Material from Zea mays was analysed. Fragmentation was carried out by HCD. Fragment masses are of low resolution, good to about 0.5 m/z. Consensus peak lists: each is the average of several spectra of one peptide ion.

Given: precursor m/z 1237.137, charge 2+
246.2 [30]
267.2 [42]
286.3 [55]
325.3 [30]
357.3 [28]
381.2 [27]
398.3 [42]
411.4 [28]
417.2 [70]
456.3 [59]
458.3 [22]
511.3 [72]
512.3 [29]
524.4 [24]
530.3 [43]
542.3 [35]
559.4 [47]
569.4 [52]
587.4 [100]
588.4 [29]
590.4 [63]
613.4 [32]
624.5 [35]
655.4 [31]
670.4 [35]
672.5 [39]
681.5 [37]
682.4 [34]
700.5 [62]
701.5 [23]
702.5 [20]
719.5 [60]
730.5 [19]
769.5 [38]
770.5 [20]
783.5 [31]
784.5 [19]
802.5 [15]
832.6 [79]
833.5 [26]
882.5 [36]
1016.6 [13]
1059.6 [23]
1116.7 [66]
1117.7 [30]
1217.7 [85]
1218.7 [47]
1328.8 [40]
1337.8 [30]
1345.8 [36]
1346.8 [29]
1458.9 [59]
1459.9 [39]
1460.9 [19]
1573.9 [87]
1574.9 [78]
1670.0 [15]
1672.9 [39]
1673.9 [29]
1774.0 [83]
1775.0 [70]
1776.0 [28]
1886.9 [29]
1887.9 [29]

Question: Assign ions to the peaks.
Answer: {"y2": 246.2, "b4": 325.3, "y3-H2O": 357.3, "b5": 456.3, "y4-H2O": 458.3, "a6": 559.4, "b6-H2O": 569.4, "b6": 587.4, "b6 M+1": 588.4, "y5": 590.4, "b7": 700.5, "b7 M+1": 701.5, "y6": 719.5, "b8-H2O": 783.5, "b8-H2O M+1": 784.5, "y7": 832.6, "y7 M+1": 833.5, "b9-H2O": 882.5, "y9": 1059.6, "y10": 1116.7, "y10 M+1": 1117.7, "y11": 1217.7, "y11 M+1": 1218.7, "y12": 1345.8, "y12 M+1": 1346.8, "y13": 1458.9, "y13 M+1": 1459.9, "y14": 1573.9, "y14 M+1": 1574.9, "y15": 1672.9, "y15 M+1": 1673.9, "y16": 1774.0, "y16 M+1": 1775.0, "y17": 1886.9, "y17 M+1": 1887.9}

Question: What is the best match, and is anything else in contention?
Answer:
#1 LGPGMMITVDLQTGQVLENTEVK (99%)

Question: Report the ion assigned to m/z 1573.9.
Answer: The peak at m/z 1573.9 is assigned to y14, which represents the last 14 residues (DLQTGQVLENTEVK), charge 1+.

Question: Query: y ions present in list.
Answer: y2, y5, y6, y7, y9, y10, y11, y12, y13, y14, y15, y16 and y17.